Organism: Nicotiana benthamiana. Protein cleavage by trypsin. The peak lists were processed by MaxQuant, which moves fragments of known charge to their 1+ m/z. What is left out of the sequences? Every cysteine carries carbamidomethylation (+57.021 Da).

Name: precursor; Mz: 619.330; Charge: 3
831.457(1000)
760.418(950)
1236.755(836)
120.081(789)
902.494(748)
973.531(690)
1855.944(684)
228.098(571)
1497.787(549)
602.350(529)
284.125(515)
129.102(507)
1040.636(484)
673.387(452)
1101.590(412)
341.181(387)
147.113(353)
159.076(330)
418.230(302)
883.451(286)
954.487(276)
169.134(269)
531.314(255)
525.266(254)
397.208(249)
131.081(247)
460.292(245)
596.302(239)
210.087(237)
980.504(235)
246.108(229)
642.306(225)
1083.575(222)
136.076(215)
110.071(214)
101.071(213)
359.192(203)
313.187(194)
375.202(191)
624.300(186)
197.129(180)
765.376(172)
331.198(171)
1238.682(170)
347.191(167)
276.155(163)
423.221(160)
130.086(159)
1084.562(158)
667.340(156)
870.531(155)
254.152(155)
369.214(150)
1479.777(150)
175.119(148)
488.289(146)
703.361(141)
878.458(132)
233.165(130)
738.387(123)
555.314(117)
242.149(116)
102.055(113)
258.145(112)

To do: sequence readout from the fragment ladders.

The precursor at m/z 619.330 with charge 3+ has a neutral mass of 1854.968 Da.

y series, reading in from the C-terminus, initial value water plus a proton (19.018):
y1 147.113: +128.095 = K
y2 276.155: +129.042 = E
y3 347.191: +71.036 = A
y4 418.230: +71.039 = A
y5 531.314: +113.084 = L/I
y6 602.350: +71.036 = A
y7 673.387: +71.037 = A
y8 760.418: +87.031 = S
y9 831.457: +71.039 = A
y10 902.494: +71.037 = A
y11 973.531: +71.037 = A
y12 1101.590: +128.059 = Q
y? 1497.787: +396.197 = a stretch of undetermined residues
Difference between MH+ and the last y ion: 358.19 = a stretch of undetermined residues

b-ion ladder, read starting at the N-terminus, from a single proton (1.007):
b2 159.076: +158.069 = tentatively A + S, or G + T, order unknown
b3 246.108: +87.032 = S
b4 359.192: +113.084 = L/I
b? 642.306: +283.114 = tentatively P + W, order unknown
b? 883.451: +241.145 = tentatively L/I + Q, order unknown
b? 954.487: +71.036 = A

From b 642.306, y 1101.590 and the neutral mass: 113.09 = L/I

Result: <158.069>SL<283.114>LQAAASAALAAEK, incomplete where a mass is shown. L stands for leucine or isoleucine, which have the same mass.

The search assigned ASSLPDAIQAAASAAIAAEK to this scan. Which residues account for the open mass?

158.069: AS, 158.069 by calculation
283.114: PDA, 283.117 by calculation
The whole peptide comes to 1854.969 Da, against 1854.968 measured.

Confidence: 0.99
Annotation: 101.071 (Q immonium); 102.055 (E immonium); 129.102 (y1-H2O); 130.086 (y1-NH3); 131.081 (a2); 147.113 (y1); 159.076 (b2); 228.098 (b3-H2O); 242.149 (internal-IQ); 246.108 (b3); 258.145 (y2-H2O); 276.155 (y2); 284.125 (internal-PDA); 313.187 (internal-AIQ); 331.198 (a4); 341.181 (b4-H2O); 347.191 (y3); 359.192 (b4); 397.208 (internal-LPDA); 418.230 (y4); 525.266 (internal-PDAIQ); 531.314 (y5); 596.302 (internal-PDAIQA); 602.350 (y6); 624.300 (b7-H2O); 642.306 (b7); 673.387 (y7); 760.418 (y8); 831.457 (y9); 883.451 (b9); 902.494 (y10); 954.487 (b10); 973.531 (y11); 1083.575 (y12-H2O); 1084.562 (y12-NH3); 1101.590 (y12); 1479.777 (y16-H2O); 1497.787 (y16)